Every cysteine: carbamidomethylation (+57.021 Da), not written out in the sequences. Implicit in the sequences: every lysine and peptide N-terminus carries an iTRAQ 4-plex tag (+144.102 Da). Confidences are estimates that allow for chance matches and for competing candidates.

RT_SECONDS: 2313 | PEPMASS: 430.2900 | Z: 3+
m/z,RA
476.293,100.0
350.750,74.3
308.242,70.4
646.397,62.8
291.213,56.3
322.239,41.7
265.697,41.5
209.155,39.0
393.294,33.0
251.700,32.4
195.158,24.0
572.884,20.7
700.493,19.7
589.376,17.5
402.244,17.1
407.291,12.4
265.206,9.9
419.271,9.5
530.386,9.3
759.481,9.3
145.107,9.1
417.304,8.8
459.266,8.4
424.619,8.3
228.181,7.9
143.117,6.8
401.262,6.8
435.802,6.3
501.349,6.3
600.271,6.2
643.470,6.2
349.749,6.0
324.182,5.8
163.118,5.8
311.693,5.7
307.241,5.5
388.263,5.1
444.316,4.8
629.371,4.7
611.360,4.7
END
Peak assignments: y3 (476.293), b4 2+ (350.750), y5 (646.397), y1 (291.213), b3 2+ (322.239), b2 2+ (265.697), b1 2+ (209.155), b4 (700.493), y4 (589.376), y2-NH3 (402.244), b5 2+ (407.291), y2 (419.271), b2 (530.386), y6 (759.481), whole tag (145.107), b1 (417.304), y3-NH3 (459.266), p-NH3 3+ (424.619), y2-H2O (401.262), b6 2+ (435.802), b3 (643.470), y5-NH3 (629.371)
Rank 1: KLLGLGQK [0.99]
Molecular formula: C51[13C]9H109N14[15N]3O13; Calculated monoisotopic mass: 1287.8604 Da; Backbone bonds with an ion: 7 of 7; From protein: Nuclear autoantigenic sperm protein (NASP, P49321); Protein's organism: Homo sapiens; Order not fixed by the main ion series: none

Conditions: Organism: Homo sapiens. Conditions of this sample: strain: HCT116; material: cells; health: colorectal cancer; itraq mix: metastatic clone (116, 117) vs non-metastatic parent clone (114, 115). Enzymatic digestion was performed using trypsin. Spectra were acquired on LTQ Orbitrap Velos.